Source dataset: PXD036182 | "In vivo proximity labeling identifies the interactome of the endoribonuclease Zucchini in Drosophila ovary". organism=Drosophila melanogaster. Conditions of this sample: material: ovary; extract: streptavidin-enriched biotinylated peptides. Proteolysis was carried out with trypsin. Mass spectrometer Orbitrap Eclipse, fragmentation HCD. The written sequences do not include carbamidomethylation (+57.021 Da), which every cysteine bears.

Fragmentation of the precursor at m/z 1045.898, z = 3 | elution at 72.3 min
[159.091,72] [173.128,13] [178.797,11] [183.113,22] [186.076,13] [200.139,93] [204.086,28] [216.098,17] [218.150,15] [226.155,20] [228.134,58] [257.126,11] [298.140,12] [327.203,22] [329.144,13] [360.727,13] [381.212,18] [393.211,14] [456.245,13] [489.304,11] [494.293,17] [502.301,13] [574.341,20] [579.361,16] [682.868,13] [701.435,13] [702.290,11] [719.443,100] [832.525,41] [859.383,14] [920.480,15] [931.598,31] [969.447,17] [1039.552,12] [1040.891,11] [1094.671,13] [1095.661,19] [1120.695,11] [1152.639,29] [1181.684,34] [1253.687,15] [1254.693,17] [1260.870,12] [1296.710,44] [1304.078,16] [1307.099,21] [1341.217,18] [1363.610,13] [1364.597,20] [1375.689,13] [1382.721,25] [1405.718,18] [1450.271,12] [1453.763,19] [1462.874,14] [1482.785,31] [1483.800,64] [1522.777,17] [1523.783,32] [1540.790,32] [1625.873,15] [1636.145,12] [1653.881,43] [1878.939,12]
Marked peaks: 218.150 [y2+ +AK], 381.212 [y3+ +Y], 494.293 [y4+ +L], 719.443 [y6+ +PK], 832.525 [y7+ +L], 931.598 [y8+ +V], 1094.671 [y9+ +Y], 1181.684 [y10+ +S], 1296.710 [y11+ +D], 1482.785 [y12+ +W], 228.134 [b2+ +NI], 327.203 [b3+ +V], 456.245 [b4+ +E], 1039.552 [b10+], 1152.639 [b11+ +I], 1253.687 [b12+ +T], 1382.721 [b13+ +E], 1453.763 [b14+ +A], 1540.790 [b15+ +S], 1653.881 [b16+ +I], 920.480 [b17++ +W], 682.868 [b13-H2O++], 1522.777 [b15-H2O+], 1523.783 [b15-NH3+], 200.139 [a2+], 1625.873 [a16+], 226.155 [internal PK], 502.301 [internal PKLY], 159.091 [imm W], 1254.693 [b12+ 13C]
Call: NIVEAAAVRDITEASIWDSYVLPKLYAK [0.99]
Modified residues: none; Molecular formula: C144H227N35O43; Calculated mass: 3134.6652 Da; Share of listed intensity explained: 62%; Cleavages seen: 19 of 27; Protein: Small ribosomal subunit protein eS26 (RpS26, P13008); Organism: Drosophila melanogaster; Measured neutral mass: 3134.672 Da; Residues whose order the peaks leave open: N1-I2, A5-D10, P23-K24, A27-K28